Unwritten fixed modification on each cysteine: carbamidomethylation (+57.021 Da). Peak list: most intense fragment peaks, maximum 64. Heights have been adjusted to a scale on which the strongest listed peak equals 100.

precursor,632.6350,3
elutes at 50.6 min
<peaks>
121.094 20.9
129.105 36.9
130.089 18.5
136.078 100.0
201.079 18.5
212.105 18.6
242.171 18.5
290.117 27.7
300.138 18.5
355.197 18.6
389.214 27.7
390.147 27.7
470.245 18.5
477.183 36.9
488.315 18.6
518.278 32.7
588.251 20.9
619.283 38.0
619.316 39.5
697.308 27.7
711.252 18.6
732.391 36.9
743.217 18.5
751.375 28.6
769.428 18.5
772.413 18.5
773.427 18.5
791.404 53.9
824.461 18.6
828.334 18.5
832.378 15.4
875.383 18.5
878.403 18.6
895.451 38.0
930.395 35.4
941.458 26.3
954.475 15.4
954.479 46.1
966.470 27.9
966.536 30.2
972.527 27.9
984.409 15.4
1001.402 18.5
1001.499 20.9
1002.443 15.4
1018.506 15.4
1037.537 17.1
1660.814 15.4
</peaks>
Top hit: GM(+15.99)NASPEGVAAYLTENAGK
Conf.: 90%
Runners-up: -
PTMs: oxidation on M2 | Calculated mass: 1894.8731 Da | Error: +5.3 ppm | Explained intensity: 32% | Precursor neutral mass: 1894.883 Da
Peak assignments:
<peaks>
121.094 20.9 = ?
129.105 36.9 = ?
130.089 18.5 = ?
136.078 100.0 = Y immonium
201.079 18.5 = ?
212.105 18.6 = ?
242.171 18.5 = ?
290.117 27.7 = ?
300.138 18.5 = ?
355.197 18.6 = ?
389.214 27.7 = y4
390.147 27.7 = b4
470.245 18.5 = ?
477.183 36.9 = b5
488.315 18.6 = ?
518.278 32.7 = ?
588.251 20.9 = ?
619.283 38.0 = ?
619.316 39.5 = y6
697.308 27.7 = ?
711.252 18.6 = ?
732.391 36.9 = y7
743.217 18.5 = ?
751.375 28.6 = ?
769.428 18.5 = ?
772.413 18.5 = ?
773.427 18.5 = ?
791.404 53.9 = ?
824.461 18.6 = ?
828.334 18.5 = ?
832.378 15.4 = ?
875.383 18.5 = ?
878.403 18.6 = ?
895.451 38.0 = y8
930.395 35.4 = b10
941.458 26.3 = ?
954.475 15.4 = ?
954.479 46.1 = ?
966.470 27.9 = y9
966.536 30.2 = ?
972.527 27.9 = ?
984.409 15.4 = b11-NH3
1001.402 18.5 = ?
1001.499 20.9 = ?
1002.443 15.4 = ?
1018.506 15.4 = ?
1037.537 17.1 = y10
1660.814 15.4 = ?
</peaks>

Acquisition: Digestion protease: trypsin. The data come from Orbitrap Fusion.